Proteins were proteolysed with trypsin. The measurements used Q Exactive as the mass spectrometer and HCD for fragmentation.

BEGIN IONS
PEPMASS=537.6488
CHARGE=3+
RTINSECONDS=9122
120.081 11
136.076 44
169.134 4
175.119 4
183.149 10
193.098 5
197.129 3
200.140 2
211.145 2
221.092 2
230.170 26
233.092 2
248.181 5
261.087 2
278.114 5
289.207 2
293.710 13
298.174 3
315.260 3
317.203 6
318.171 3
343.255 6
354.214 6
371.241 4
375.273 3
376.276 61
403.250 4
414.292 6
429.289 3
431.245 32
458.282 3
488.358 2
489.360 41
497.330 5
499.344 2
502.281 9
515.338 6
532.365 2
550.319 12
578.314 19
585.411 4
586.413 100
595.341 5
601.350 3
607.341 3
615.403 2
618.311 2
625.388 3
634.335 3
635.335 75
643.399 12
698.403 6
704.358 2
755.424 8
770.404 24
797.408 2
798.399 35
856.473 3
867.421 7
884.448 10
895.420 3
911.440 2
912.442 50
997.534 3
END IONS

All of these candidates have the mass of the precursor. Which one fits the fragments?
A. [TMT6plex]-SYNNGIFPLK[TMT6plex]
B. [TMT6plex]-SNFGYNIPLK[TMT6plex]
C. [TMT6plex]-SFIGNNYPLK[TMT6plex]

B

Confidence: 99%
Explained peaks: 376.276 = y(1), 489.360 = y(2), 586.413 = y(3), 293.710 = y(3)^2, 317.203 = b(1), 431.245 = b(2), 578.314 = b(3), 635.335 = b(4), 798.399 = b(5), 912.442 = b(6), 618.311 = b(4)-17, 895.420 = b(6)-17, 289.207 = a(1), 403.250 = a(2), 550.319 = a(3), 607.341 = a(4), 770.404 = a(5), 884.448 = a(6), 183.149 = int. IP-28, 193.098 = int. GY-28, 211.145 = int. IP, 221.092 = int. GY, 278.114 = int. YN, 120.081 = Imm-F, 136.076 = Imm-Y, 230.170 = cleaved tag